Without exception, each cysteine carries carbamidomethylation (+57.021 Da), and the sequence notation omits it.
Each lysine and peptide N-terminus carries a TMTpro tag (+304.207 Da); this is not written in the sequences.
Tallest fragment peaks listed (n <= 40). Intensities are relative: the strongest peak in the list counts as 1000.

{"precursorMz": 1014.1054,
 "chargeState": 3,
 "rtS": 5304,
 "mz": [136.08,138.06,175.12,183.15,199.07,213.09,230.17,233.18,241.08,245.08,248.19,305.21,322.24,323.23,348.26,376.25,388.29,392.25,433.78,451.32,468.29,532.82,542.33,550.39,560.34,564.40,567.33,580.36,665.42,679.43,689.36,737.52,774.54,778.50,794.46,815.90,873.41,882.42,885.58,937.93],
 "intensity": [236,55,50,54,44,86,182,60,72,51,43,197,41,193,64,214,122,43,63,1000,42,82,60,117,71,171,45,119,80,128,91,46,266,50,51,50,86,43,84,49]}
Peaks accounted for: 451.32 y1 +K | 564.40 y2 +I | 774.54 y4 +PL | 567.33 y7++ +DDE | 737.52 b1 +K | 433.78 b2++ +E | 885.58 y5-H2O | 468.29 b3-H3PO4++ | 532.82 b4-H3PO4++ | 305.21 cleaved tag
Interpretation: KES[Phospho]ES[Phospho]EDS[Phospho]S[Phospho]DDEPLIK, high, 98%
Mods: phosphorylation on S3, phosphorylation on S5, phosphorylation on S8 and phosphorylation on S9
Chemical formula: C97[13C]21H197N21[15N]6O56P4
Mass error: +2.3 ppm
Share of listed intensity explained: 43%
Bonds covered: 6 of 15
Protein: Protein DEK (Dek, Q7TNV0)
Protein's organism: Mus musculus
Order not shown by the fragments: S3-S9, D10-E12, P13-L14

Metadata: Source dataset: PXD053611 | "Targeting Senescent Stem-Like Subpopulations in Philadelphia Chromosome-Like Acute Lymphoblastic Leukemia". The origin of the sample is Mus musculus. Recorded for this sample: run type: fraction series; material: leukemia cells from xenograft; health: CRLF2-rearranged Ph-like B-cell acute lymphoblastic leukemia; treatment: ruxolitinib in vivo; extract: TiO2 phosphopeptide enrichment; mixed channels: ruxolitinib 0, 3, 7, 28, 56 days in two xenograft models; fraction: 18. Protease used: trypsin. Fragment spectra were generated by HCD and measured on Q Exactive HF.